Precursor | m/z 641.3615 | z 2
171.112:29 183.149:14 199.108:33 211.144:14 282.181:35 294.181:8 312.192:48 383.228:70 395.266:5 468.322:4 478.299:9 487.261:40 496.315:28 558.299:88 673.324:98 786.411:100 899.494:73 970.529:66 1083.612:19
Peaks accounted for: y5 at 487.261 | y6 at 558.299 | y7 at 673.324 | y8 at 786.411 | y9 at 899.494 | y10 at 970.529 | y11 at 1083.612 | b2 at 199.108 | b3 at 312.192 | b4 at 383.228 | b5 at 496.315 | b3-H2O at 294.181 | b5-H2O at 478.299 | a2 at 171.112 | PL-CO internal at 183.149 | PL internal at 211.144 | PLA internal at 282.181 | PLAL internal at 395.266
Best hit: TPLALLDAPASGR (99%)
PTMs: none; Molecular formula: C56H96N16O18; Monoisotopic mass: 1280.7089 Da; Error: -0.3 ppm; Intensity explained: 100%; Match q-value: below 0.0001; Taxon: Pseudomonas putida; Neutral mass: 1280.708 Da; Residues the ladder does not order: T1-P2, P9-R13

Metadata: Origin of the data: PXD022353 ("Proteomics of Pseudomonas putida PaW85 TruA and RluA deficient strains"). The analysed material came from Pseudomonas putida KT2440. The sample: strain: PaW85 (KT2440 isogenic); material: whole cells; genotype: truA deletion; medium: M9 glucose + casamino acids; time: mid-log phase. Proteolytic enzyme: trypsin. Instrument used: LTQ Orbitrap XL.